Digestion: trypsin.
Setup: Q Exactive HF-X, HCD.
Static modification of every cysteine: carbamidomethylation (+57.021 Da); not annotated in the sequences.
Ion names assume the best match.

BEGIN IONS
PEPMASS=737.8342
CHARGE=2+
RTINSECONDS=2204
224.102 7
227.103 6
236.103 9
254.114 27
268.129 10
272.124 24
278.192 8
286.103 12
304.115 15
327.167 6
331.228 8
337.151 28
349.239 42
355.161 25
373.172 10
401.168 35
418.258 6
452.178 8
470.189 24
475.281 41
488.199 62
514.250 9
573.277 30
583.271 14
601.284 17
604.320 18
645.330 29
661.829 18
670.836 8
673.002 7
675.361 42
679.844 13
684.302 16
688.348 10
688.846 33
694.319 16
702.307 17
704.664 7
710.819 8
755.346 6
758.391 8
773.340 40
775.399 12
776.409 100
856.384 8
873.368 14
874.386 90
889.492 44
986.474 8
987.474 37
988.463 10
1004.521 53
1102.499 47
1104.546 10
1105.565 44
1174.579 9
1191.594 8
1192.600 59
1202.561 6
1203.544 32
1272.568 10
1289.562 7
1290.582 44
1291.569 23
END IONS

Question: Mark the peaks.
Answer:
349.239	y3 +PTK[Label:2H(4)]
702.307	y6 +EGS[Phospho]
773.340	y7 +A
874.386	y8 +T
987.474	y9 +I
1102.499	y10 +D
1203.544	y11 +T
1290.582	y12 +S
694.319	y13 2+ +P
272.124	b3 +SPS
373.172	b4 +T
488.199	b5 +D
601.284	b6 +I
331.228	y3-H2O
418.258	y4-H3PO4
475.281	y5-H3PO4
604.320	y6-H3PO4
675.361	y7-H3PO4
776.409	y8-H3PO4
856.384	y8-H2O
889.492	y9-H3PO4
1004.521	y10-H3PO4
1105.565	y11-H3PO4
1192.600	y12-H3PO4
1272.568	y12-H2O
645.330	y13-H3PO4 2+
254.114	b3-H2O
355.161	b4-H2O
470.189	b5-H2O
583.271	b6-H2O
688.846	parent-H3PO4 2+
286.103	STD-H2O internal
304.115	STD internal
401.168	PSTD internal
514.250	PSTDI internal

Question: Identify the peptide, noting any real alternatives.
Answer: SPSTDITAEGS[Phospho]PTK[Label:2H(4)]
Conf.: near certain, 99%